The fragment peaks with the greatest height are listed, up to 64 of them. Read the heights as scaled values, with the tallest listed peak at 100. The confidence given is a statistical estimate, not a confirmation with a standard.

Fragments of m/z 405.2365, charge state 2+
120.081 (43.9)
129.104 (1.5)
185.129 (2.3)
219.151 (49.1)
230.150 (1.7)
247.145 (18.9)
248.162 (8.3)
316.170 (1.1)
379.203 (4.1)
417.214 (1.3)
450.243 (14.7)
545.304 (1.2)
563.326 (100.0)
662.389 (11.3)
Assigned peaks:
m/z 248.162: y2
m/z 379.203: y3
m/z 450.243: y4
m/z 563.326: y5
m/z 662.389: y6
m/z 247.145: b2
m/z 129.104: y1-H2O
m/z 230.150: y2-H2O
m/z 219.151: a2
m/z 185.129: int IA
m/z 316.170: int IAM
m/z 120.081: imm(F)
Call: FVIAMTK - very likely or FVLAMTK - long shot
The sequence fits with Ile and with Leu.
Mods: none | Intensity explained: 99% | Backbone bonds with an ion: 5 of 6 | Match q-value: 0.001 | Observed mass: 808.458 Da | Order taken from the database: T6-K7

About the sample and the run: The material is from Cannabis sativa. The study asks how cadmium and zinc stress affect bast fibre formation in young hemp hypocotyls, and whether silicon protects against them. Plants were grown as control, silicon alone, cadmium, cadmium plus silicon, zinc, and zinc plus silicon, with 4 biological replicates each. Hypocotyl cell wall proteins were extracted in fractions and analysed by proteomics alongside microscopy. Recorded for this sample: material: hypocotyl; treatment: cadmium + silicon. enzyme=trypsin. Tandem mass spectra were obtained on TripleTOF 6600 by means of CID fragmentation.